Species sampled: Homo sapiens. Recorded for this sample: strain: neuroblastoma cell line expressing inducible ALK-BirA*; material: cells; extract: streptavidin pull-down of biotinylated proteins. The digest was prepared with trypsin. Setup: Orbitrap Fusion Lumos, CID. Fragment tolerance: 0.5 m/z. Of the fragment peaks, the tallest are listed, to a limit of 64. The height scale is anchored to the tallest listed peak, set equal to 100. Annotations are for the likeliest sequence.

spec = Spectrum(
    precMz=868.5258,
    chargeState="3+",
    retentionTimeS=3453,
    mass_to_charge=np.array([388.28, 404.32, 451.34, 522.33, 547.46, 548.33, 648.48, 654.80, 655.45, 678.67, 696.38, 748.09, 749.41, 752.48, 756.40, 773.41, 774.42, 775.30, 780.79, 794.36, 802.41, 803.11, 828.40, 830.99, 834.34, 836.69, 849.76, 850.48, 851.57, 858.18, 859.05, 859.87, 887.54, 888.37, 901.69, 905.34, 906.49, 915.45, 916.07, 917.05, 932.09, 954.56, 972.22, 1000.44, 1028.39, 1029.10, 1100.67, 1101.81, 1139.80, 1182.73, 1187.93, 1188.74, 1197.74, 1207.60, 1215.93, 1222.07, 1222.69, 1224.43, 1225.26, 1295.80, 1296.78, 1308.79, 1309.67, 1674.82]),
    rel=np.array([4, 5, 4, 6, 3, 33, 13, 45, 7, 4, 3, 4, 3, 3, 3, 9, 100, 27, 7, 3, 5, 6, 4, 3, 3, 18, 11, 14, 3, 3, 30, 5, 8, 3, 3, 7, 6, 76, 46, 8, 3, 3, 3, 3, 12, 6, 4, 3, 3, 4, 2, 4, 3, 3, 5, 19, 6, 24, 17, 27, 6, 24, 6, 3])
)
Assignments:
y4: 774.42
b11(2+): 915.45
b6(2+): 654.80
y2: 548.33
b10(2+): 859.05
y9: 1295.80
y4 13C: 775.30
b6: 1308.79
b10-17(2+) or b10-18(2+): 850.48
y9(2+) or y12(3+): 648.48
b13(2+) or y13-17(2+): 1028.39
y5: 887.54
y9 13C: 1296.78
b6 13C: 1309.67
b9(2+): 802.41
b1: 404.32
y1: 451.34
y14(2+): 1100.67
y12(2+): 972.22
y4-18: 756.40
y5 13C: 888.37
Candidate: (+304.21)-VQESQK(+304.21)PPTLIPEPK(+304.21) [secure]
Modified residues: a TMTpro tag on the N-terminus, a TMTpro tag on K6 and a TMTpro tag on K15 | Molecular formula: C100[13C]21H202N22[15N]6O33 | Calculated mass: 2602.5516 Da | Bonds covered: 8 of 14 | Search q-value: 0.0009 | Protein: Probable JmjC domain-containing histone demethylation protein 2C (JMJD1C, Q15652) | Protein's organism: Homo sapiens